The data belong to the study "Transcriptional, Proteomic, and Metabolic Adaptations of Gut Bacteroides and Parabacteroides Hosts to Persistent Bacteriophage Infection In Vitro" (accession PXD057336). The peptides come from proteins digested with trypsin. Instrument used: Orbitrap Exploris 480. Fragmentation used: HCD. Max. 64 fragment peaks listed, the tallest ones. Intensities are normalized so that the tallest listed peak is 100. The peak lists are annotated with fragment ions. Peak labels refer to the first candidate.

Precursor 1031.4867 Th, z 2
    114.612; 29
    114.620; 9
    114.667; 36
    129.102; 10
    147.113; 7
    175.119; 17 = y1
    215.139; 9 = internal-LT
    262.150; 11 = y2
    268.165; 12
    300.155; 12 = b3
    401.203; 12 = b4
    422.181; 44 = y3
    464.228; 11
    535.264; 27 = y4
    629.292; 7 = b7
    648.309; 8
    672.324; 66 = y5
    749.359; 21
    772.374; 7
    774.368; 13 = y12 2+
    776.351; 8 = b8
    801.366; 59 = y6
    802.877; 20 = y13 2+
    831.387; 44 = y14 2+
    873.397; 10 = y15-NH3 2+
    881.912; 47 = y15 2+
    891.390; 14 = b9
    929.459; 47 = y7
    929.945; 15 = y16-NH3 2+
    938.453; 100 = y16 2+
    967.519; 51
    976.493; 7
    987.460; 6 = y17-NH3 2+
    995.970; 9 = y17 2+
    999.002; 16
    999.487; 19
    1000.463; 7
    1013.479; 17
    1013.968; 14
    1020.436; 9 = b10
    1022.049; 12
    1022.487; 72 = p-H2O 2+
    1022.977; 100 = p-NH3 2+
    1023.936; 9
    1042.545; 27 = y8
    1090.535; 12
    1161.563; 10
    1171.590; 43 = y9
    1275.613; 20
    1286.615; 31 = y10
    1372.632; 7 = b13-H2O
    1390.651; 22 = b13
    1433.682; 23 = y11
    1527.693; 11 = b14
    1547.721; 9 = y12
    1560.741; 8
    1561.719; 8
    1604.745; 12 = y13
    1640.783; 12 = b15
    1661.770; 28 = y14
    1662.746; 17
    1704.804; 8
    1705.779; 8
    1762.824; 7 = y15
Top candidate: ADLTGGNFDELKEHIC[Carbamidomethyl]SR 0.99
Molecular formula: C86H136N26O31S
Monoisotopic mass: 2060.9586 Da
Mass error: +0.1 ppm
Backbone bonds with an ion: 17 of 17